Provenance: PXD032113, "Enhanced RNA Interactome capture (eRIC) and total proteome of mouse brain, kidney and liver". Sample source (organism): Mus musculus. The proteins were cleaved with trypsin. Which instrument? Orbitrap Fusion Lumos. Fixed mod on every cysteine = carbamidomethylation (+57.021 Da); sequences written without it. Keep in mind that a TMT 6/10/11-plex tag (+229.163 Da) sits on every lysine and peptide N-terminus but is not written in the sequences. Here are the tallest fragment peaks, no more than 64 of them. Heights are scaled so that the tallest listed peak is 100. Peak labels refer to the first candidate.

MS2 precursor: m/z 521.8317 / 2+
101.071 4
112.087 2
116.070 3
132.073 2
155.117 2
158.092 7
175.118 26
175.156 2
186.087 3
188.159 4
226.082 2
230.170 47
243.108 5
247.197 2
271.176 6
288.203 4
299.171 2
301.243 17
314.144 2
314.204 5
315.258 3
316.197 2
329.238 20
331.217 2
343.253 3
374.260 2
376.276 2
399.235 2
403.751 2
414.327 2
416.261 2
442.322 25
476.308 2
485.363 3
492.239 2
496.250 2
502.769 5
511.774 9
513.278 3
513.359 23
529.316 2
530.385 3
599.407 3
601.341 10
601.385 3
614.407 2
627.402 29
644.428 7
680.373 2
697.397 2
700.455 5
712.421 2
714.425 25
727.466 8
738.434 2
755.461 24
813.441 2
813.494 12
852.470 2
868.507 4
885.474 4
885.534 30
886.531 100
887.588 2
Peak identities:
* 175.118 = y1+ +R
* 288.203 = y2+ +L
* 416.261 = y3+ +Q
* 601.341 = y5+ +AN
* 714.425 = y6+ +L
* 329.238 = b1+ +V
* 442.322 = b2+ +L
* 513.359 = b3+ +A
* 627.402 = b4+ +N
* 755.461 = b5+ +Q
* 158.092 = y1-NH3+
* 271.176 = y2-NH3+
* 399.235 = y3-NH3+
* 513.278 = y4-NH3+
* 697.397 = y6-NH3+
* 738.434 = b5-NH3+
* 301.243 = a1+
* 414.327 = a2+
* 485.363 = a3+
* 599.407 = a4+
* 727.466 = a5+
* 186.087 = internal AN
* 243.108 = internal NQ
* 299.171 = internal LAN
* 314.144 = internal ANQ
* 101.071 = imm(Q)
* 112.087 = imm(R-NH3)
* 230.170 = whole tag
Assignment: VLANQLR
Certainty: secure, 98%
Alternative assignments: nothing close
Modifications: only the fixed ones | Molecular formula: C43[13C]4H84N13[15N]O12 | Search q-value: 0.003 | Organism: Mus musculus | Order not fixed by the main ion series: none